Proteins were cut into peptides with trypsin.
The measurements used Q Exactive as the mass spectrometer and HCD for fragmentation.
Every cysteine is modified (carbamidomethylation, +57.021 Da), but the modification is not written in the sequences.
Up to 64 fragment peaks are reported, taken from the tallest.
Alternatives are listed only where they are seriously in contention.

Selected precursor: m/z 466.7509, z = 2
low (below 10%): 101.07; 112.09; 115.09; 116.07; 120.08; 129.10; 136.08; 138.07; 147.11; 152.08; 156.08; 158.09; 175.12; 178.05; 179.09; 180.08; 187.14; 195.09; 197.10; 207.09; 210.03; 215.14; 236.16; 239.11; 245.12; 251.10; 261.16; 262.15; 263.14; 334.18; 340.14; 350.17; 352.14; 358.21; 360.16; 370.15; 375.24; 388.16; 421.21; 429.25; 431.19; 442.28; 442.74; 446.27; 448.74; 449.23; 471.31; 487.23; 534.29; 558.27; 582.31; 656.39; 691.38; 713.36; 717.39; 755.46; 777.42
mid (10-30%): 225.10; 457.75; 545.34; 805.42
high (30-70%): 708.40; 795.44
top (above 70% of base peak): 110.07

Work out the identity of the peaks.
175.12 -> y1; 262.15 -> y2; 375.24 -> y3; 446.27 -> y4; 545.34 -> y5; 708.40 -> y6; 795.44 -> y7; 225.10 -> b2; 388.16 -> b3; 487.23 -> b4; 558.27 -> b5; 158.09 -> y1-NH3; 245.12 -> y2-NH3; 358.21 -> y3-NH3; 429.25 -> y4-NH3; 691.38 -> y6-NH3; 777.42 -> y7-H2O; 207.09 -> b2-H2O; 370.15 -> b3-H2O; 197.10 -> a2; 457.75 -> precursor-H2O++; 251.10 -> internal SY; 263.14 -> internal YV; 334.18 -> internal YVA; 350.17 -> internal SYV; 421.21 -> internal SYVA; 110.07 -> imm(H); 112.09 -> imm(R-NH3); 136.08 -> imm(Y)

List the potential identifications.
HSYVAISR, probability 99%

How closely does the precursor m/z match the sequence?
-0.3 ppm, based on a calculated m/z of 466.7511.

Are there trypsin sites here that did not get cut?
Missed cleavages: none.

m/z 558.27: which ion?
m/z 558.27, ion b5, the first 5 residues (HSYVA), charge 1+.